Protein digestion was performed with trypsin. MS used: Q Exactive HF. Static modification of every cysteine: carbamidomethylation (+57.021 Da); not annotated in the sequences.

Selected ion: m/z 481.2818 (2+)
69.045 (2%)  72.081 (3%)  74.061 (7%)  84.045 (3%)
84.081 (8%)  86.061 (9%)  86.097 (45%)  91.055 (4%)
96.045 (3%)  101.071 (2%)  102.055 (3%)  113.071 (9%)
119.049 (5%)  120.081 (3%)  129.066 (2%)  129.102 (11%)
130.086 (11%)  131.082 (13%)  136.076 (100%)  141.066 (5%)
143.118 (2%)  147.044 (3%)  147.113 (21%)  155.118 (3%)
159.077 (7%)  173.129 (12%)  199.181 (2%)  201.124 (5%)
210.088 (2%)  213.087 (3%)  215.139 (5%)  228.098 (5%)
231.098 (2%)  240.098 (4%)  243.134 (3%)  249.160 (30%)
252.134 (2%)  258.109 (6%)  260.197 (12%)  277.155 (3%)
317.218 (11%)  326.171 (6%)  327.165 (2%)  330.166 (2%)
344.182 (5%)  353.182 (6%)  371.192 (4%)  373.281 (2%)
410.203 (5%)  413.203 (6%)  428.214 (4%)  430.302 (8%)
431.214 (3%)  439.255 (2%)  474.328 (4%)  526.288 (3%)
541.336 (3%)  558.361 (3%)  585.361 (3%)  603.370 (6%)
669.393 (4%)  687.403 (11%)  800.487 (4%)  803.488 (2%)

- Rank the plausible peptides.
  GTSLETIIK (confidence 99%)

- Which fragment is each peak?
  y1 +K at 147.113 | y2 +I at 260.197 | y3 +I at 373.281 | y4 +T at 474.328 | y5 +E at 603.370 | y7 +SL at 803.488 | b2 +GT at 159.077 | y1-H2O at 129.102 | y1-NH3 at 130.086 | y5-H2O at 585.361 | b2-H2O at 141.066 | b3-H2O at 228.098 | a2 at 131.082 | internal LET-H2O at 326.171 | internal SLE at 330.166 | internal LET at 344.182 | internal TSLE at 431.214 | imm T at 74.061 | imm E-H2O at 84.045 | imm K-NH3 at 84.081 | imm L/I at 86.097 | imm E at 102.055

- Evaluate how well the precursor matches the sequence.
  Against the calculated m/z of 481.2819, the error is -0.1 ppm.

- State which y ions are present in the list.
  y1, y2, y3, y4, y5 and y7.

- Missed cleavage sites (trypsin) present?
  No missed cleavages.

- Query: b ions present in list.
  b2.